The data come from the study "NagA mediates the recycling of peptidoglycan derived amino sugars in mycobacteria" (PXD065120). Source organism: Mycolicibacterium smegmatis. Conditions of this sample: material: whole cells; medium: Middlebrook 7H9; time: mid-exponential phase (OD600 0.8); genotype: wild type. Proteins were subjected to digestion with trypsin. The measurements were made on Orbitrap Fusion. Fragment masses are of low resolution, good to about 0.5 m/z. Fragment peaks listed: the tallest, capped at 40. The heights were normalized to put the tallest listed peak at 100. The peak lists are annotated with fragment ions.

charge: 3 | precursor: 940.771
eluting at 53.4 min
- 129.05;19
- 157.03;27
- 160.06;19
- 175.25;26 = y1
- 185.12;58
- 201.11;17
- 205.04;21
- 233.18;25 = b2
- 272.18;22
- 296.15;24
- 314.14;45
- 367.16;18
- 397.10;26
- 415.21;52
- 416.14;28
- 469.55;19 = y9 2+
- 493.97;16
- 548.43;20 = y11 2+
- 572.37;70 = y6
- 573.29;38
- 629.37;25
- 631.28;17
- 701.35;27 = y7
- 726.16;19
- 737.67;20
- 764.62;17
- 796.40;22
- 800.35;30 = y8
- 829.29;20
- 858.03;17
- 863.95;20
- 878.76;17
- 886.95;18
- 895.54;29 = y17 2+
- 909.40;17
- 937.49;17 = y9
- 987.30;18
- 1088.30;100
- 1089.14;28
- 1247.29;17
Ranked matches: {"MTPSETPSSITVDDTYTGHVEPGTAAR": "90%"}
Elemental formula: C118H186N32O46S
Calculated monoisotopic mass: 2819.2920 Da
Bond coverage: 8 of 26
Observed mass: 2819.291 Da